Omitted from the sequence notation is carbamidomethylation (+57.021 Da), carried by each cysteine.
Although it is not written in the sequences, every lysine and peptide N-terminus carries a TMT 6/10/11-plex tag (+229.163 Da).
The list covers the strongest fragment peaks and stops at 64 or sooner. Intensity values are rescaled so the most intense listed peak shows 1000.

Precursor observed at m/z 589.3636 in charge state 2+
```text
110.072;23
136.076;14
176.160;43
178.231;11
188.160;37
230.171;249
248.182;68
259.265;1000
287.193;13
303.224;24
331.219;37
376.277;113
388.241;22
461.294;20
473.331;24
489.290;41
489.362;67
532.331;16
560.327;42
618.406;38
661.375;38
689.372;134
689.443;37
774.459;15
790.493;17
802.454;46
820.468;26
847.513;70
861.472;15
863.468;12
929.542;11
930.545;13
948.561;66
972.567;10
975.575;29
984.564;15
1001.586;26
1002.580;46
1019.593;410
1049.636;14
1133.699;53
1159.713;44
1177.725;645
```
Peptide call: TGTAELK [almost certain, 99%]
Elemental formula: C46[13C]8H94N10[15N]2O16
Theoretical neutral mass: 1176.7120 Da
Intensity explained: 45%
Bond coverage: 6 of 6
Protein: Penicillin-binding protein 3 (pbpC, P42971)
Protein positions: 609-615
Taxon: Bacillus subtilis
Measured neutral mass: 1176.713 Da
Peak labels:
```text
110.072;23 [n/a]
136.076;14 [n/a]
176.160;43 [n/a]
178.231;11 [n/a]
188.160;37 [n/a]
230.171;249 [cleaved tag]
248.182;68 [n/a]
259.265;1000 [n/a]
287.193;13 [n/a]
303.224;24 [a1]
331.219;37 [b1]
376.277;113 [y1]
388.241;22 [b2]
461.294;20 [a3]
473.331;24 [n/a]
489.290;41 [b3]
489.362;67 [y2]
532.331;16 [a4]
560.327;42 [b4]
618.406;38 [y3]
661.375;38 [a5]
689.372;134 [b5]
689.443;37 [y4]
774.459;15 [a6]
790.493;17 [y5]
802.454;46 [b6]
820.468;26 [n/a]
847.513;70 [y6]
861.472;15 [n/a]
863.468;12 [n/a]
929.542;11 [n/a]
930.545;13 [n/a]
948.561;66 [n/a]
972.567;10 [n/a]
975.575;29 [n/a]
984.564;15 [n/a]
1001.586;26 [n/a]
1002.580;46 [n/a]
1019.593;410 [n/a]
1049.636;14 [n/a]
1133.699;53 [n/a]
1159.713;44 [n/a]
1177.725;645 [p]
```

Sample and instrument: Derived from Bacillus subtilis PY79. Recorded for this sample: strain: PY79; material: mature spores; extract: high pH reversed-phase peptide fraction; fraction: 4. The digest was prepared with trypsin. Source instrument: Orbitrap Fusion.